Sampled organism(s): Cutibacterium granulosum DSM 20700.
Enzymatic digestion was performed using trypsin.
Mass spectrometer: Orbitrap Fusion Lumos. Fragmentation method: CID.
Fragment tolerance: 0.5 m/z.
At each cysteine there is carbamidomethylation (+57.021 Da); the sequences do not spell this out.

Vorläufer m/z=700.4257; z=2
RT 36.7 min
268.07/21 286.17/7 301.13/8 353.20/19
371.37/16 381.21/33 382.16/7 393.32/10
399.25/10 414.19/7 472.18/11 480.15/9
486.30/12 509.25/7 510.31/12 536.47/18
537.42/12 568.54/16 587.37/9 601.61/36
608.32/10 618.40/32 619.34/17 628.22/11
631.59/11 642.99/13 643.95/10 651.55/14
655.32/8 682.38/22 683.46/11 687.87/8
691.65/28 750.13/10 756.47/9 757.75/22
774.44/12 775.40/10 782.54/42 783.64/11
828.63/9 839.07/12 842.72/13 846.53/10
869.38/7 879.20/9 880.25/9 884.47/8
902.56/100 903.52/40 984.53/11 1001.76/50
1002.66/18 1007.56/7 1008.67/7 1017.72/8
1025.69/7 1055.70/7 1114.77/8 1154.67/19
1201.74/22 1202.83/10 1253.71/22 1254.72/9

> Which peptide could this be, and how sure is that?
VVSIVGARPQFVK
Est. probability: 99%

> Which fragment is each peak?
{"y8": 902.56, "y9": 1001.76, "b8": 782.54, "y8 isotope": 903.52, "y11++": 601.61, "b4-H2O": 381.21, "y5": 618.40, "p-H2O++": 691.65, "y11": 1201.74, "b12": 1253.71, "b11": 1154.67, "y9 isotope": 1002.66, "y5 isotope": 619.34, "a4": 371.37, "y6": 774.44, "b8 isotope": 783.64, "b7-H2O": 608.32, "y11 isotope": 1202.83, "b4": 399.25, "y3": 393.32, "b12 isotope": 1254.72, "y10": 1114.77, "y8-H2O": 884.47, "b10": 1007.56, "b3": 286.17, "b4-H2O isotope": 382.16}